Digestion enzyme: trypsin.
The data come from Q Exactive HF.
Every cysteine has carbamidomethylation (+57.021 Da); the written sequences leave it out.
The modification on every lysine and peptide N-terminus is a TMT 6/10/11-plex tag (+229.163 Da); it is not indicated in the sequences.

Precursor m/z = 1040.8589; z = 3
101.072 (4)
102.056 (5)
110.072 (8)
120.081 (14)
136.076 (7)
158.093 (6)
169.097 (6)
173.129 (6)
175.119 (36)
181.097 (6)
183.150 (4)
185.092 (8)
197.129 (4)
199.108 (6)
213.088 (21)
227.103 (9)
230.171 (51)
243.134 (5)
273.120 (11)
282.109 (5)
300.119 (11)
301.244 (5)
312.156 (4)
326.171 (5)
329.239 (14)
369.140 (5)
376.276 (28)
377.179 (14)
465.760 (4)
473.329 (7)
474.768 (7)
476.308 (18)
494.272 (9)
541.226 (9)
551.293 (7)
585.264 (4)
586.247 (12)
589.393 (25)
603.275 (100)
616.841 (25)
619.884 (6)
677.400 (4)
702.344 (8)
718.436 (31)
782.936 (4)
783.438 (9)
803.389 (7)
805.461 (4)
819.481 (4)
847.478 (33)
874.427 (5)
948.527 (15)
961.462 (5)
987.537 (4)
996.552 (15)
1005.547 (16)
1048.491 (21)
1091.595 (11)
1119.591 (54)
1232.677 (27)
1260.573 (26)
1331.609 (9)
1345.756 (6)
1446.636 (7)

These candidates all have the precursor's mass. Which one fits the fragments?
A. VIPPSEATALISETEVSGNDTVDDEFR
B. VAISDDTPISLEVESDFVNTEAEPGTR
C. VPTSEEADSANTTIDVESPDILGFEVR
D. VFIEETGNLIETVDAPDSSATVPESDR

Option D, VFIEETGNLIETVDAPDSSATVPESDR. Matched ions (b and y): 2 for A, 2 for B, 4 for C and 21 for D.

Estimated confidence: secure
Fragment assignments: 102.06 -> immonium E | 120.08 -> immonium F | 158.09 -> y1-NH3 | 169.10 -> int. AP | 175.12 -> y1 | 185.09 -> int. PD-CO | 197.13 -> int. VP | 199.11 -> int. PE-CO | 213.09 -> int. PD | 227.10 -> int. PE | 230.17 -> cleaved tag | 243.13 -> int. IE | 273.12 -> y2-NH3 | 282.11 -> int. PDS-H2O | 300.12 -> int. PDS | 301.24 -> a1 | 326.17 -> int. VPE | 329.24 -> b1 | 377.18 -> y3 | 476.31 -> b2 | 585.26 -> y5-H2O | 586.25 -> y5-NH3 | 589.39 -> b3 | 603.28 -> y5 | 702.34 -> y6 | 718.44 -> b4 | 803.39 -> y7 | 819.48 -> a5 | 847.48 -> b5 | 874.43 -> y8 | 948.53 -> b6 | 961.46 -> y9 | 987.54 -> b7-H2O | 1005.55 -> b7 | 1048.49 -> y10 | 1091.60 -> a8 | 1119.59 -> b8 | 1232.68 -> b9 | 1260.57 -> y12 | 1331.61 -> y13 | 1345.76 -> b10 | 1446.64 -> y14